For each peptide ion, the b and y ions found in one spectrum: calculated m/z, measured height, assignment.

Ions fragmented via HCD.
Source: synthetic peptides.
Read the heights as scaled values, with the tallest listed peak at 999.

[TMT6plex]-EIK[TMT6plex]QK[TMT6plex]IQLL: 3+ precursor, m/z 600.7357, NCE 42
132.1019; 143 y1
245.1860; 82 y2
359.2128; 999 b1
373.2445; 61 y3
415.2810; 245 b3++
422.2969; 20 y5++
472.2969; 347 b2
479.3103; 285 b4++
486.3286; 82 y4
657.9393; 245 b5++
664.9551; 224 y7++
714.4813; 143 b6++
721.4971; 184 y8++
778.5106; 143 b7++
829.5547; 102 b3
843.5865; 143 y5
957.6133; 61 b4
971.6451; 102 y6

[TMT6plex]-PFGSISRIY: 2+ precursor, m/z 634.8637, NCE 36
182.0812; 160 y1
295.1652; 130 y2
451.2664; 70 y3
474.2914; 330 b2
487.7847; 999 b7++
531.3129; 220 b3
538.2984; 110 y4
544.3267; 160 b8++
618.3448; 809 b4
651.3824; 70 y5
731.4290; 629 b5
738.4145; 100 y6
795.4359; 300 y7
818.4610; 360 b6
942.5043; 380 y8

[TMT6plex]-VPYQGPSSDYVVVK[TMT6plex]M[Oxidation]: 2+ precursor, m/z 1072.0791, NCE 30
329.2386; 999 b1
523.3112; 140 y2
589.3547; 70 b3
622.3796; 130 y3
717.4133; 170 b4
721.4479; 70 y4
774.4348; 90 b5
777.9054; 30 y12++
907.9634; 380 y14++
983.5797; 90 y6
989.5562; 350 b14++
1160.5785; 100 b9
1369.7235; 50 y10
1422.7102; 50 b11
1426.7449; 120 y11
1521.7787; 60 b12
1620.8470; 50 b13
1814.9196; 60 y14

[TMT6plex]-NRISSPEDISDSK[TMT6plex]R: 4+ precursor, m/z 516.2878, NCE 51
175.1190; 999 y1
250.6608; 389 b2++
266.6920; 42 y2++
307.2028; 42 b3++
310.2081; 620 y3++
312.1888; 63 y6+++
344.2131; 368 b1
350.7188; 95 b4++
367.7216; 53 y4++
394.2348; 379 b5++
411.2375; 74 y5++
442.7612; 42 b6++
467.7796; 294 y6++
500.3142; 105 b2
507.2825; 305 b7++
525.2931; 84 y7++
564.7960; 831 b8++
589.8144; 74 y8++
619.4089; 74 y3
621.3380; 21 b9++
638.3408; 84 y9++
681.8568; 11 y10++
700.4304; 32 b4
722.3675; 32 b11++
725.3727; 32 y11++
734.4358; 32 y4
787.4623; 42 b5
821.4678; 53 y5
934.5519; 21 y6
1013.5577; 21 b7
1049.5789; 21 y7
1128.5847; 74 b8
1178.6215; 21 y8

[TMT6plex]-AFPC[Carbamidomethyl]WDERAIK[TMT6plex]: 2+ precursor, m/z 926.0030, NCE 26
301.2073; 200 b1
376.2757; 100 y1
448.2757; 400 b2
702.3688; 200 y9++
716.4980; 100 y4
738.3688; 200 b10++
775.9030; 200 y10++
845.5406; 999 y5
1006.4654; 899 b6
1403.7303; 699 y9
1475.7303; 200 b10
1550.7987; 200 y10

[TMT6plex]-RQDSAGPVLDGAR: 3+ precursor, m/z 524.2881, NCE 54
175.1190; 799 y1
193.6393; 180 b1++
246.1561; 40 y2
257.6686; 80 b2++
303.1775; 999 y3
315.1821; 899 b3++
315.6821; 410 y6++
358.6981; 160 b4++
386.2713; 170 b1
394.2166; 80 b5++
418.2045; 80 y4
422.7274; 250 b6++
471.2538; 110 b7++
471.7538; 90 y10++
520.7880; 20 b8++
531.2885; 90 y5
629.3568; 70 b3
630.3569; 80 y6
716.3889; 20 b4
727.4097; 10 y7
784.4312; 20 y8
787.4260; 20 b5
844.4474; 60 b6

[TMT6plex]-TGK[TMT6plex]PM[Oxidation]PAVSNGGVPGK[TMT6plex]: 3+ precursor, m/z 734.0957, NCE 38
265.6786; 110 y3++
331.2179; 30 b1
376.2757; 120 y1
388.2393; 20 b2
421.7787; 10 b4++
433.2972; 90 y2
495.2964; 90 b5++
530.3500; 999 y3
543.8228; 10 b6++
579.3413; 130 b7++
628.8755; 60 b8++
672.3915; 30 b9++
686.4398; 40 y5
729.4130; 30 b10++
743.4613; 80 y6
745.4973; 70 b3
757.9237; 20 b11++
786.4344; 50 b12++
835.9686; 20 b13++
857.5042; 30 y7
944.5363; 70 y8
989.5854; 20 b5
1043.6046; 20 y9
1211.6946; 10 y11

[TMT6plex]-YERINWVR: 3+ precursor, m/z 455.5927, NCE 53
175.1190; 999 y1
274.1874; 190 y2
339.6923; 200 b3++
393.2336; 450 b1
453.2558; 30 b5++
460.2667; 110 y3
522.2761; 270 b2
574.3096; 120 y4
678.3773; 10 b3
687.3937; 50 y5

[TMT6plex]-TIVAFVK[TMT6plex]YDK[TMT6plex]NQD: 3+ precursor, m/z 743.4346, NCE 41
331.2179; 999 b1
444.3019; 899 b2
543.3704; 709 b3
609.4047; 150 b7++
614.4075; 679 b4
684.8798; 60 y7++
733.4042; 579 y4
734.4140; 180 y8++
748.4499; 240 b9++
761.4759; 420 b5
807.9482; 80 y9++
843.4668; 90 y10++
848.4312; 120 y5
860.5443; 240 b6
893.0010; 90 y11++
1011.4944; 260 y6